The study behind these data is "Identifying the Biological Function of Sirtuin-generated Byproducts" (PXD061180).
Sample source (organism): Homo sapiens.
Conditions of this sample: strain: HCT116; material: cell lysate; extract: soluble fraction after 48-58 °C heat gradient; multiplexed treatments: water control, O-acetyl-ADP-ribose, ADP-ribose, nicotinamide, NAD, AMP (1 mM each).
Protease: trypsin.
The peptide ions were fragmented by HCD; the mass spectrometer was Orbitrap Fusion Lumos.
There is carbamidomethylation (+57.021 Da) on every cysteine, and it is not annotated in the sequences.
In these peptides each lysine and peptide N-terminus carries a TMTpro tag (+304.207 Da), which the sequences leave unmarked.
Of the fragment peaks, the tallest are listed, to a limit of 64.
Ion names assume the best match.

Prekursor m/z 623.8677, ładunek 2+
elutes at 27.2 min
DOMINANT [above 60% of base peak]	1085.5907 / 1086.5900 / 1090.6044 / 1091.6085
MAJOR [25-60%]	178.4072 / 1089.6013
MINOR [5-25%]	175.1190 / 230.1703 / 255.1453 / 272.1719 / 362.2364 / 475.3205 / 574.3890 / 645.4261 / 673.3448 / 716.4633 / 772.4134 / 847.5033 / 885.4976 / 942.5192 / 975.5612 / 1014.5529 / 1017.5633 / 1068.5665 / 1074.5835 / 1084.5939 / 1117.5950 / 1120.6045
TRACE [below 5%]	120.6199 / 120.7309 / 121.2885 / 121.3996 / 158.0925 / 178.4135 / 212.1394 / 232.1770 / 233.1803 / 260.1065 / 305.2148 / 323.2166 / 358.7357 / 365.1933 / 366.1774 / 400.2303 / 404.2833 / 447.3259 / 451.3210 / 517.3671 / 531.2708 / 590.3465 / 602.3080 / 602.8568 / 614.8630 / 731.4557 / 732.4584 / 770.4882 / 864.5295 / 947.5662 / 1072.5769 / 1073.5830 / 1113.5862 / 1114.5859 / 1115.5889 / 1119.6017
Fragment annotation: 175.1190 -> y1; 272.1719 -> y2; 400.2303 -> y3; 531.2708 -> y4; 602.3080 -> y5; 673.3448 -> y6; 772.4134 -> y7; 885.4976 -> y8; 362.2364 -> b1; 475.3205 -> b2; 574.3890 -> b3; 645.4261 -> b4; 716.4633 -> b5; 847.5033 -> b6; 975.5612 -> b7; 158.0925 -> y1-17; 255.1453 -> y2-17; 447.3259 -> a2; 947.5662 -> a7; 614.8630 -> p-18(2+); 305.2148 -> cleaved tag
Sequences that fit:
1. GLVAAMQPR (firm)
Mods: only the fixed ones
Elemental formula: C48[13C]7H96N14[15N]2O14S
Monoisotopic mass: 1245.7188 Da
Mass error: +1.6 ppm
Bond coverage: 8 of 8
Source protein: 26S proteasome non-ATPase regulatory subunit 2 (PSMD2, Q13200)
Measured neutral mass: 1245.721 Da
Specificity: one end was not made by the enzyme